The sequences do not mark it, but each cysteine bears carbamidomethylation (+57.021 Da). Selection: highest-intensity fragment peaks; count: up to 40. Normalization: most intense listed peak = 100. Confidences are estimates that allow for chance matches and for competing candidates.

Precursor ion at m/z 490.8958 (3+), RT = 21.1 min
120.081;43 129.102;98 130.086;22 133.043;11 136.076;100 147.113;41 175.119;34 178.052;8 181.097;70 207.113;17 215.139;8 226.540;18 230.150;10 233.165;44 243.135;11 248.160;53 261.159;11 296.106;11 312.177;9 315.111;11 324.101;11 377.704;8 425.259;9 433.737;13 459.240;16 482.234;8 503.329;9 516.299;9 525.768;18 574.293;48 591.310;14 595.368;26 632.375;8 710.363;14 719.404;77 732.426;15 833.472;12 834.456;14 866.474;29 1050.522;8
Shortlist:
1. YCPGCTHGIIHR (99%)
Modifications: only the fixed ones | Formula: C62H95N21O17S2 | Calculated monoisotopic mass: 1469.6656 Da | Precursor mass error: -0.0 ppm | Bond coverage: 8 of 11 | Protein match: 2-oxoacid:ferredoxin oxidoreductase, beta subunit (Ferpe_0350, H9UAE8) | Location: 20-31 | Protein's organism: Fervidobacterium pennivorans | Termini: one end was not made by the enzyme | Stretches of unproven order: Y1-C2, G4-C5, G8-I9
Fragment annotation:
y1	175.119
y2	312.177
y3	425.259
y5	595.368
y6	732.426
y7	833.472
y9	1050.522
y9²⁺	525.768
y10²⁺	574.293
b2	324.101
a2	296.106
int. CPG	315.111
C(cam) immonium	133.043
Y immonium	136.076

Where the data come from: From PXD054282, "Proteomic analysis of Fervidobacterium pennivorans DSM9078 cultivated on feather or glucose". Taxonomy: Fervidobacterium pennivorans DSM 9078. Experimental condition: strain: DSM 9078; genome: CP003260. Enzymatic digestion was performed using trypsin. Instrument = Orbitrap Exploris 480.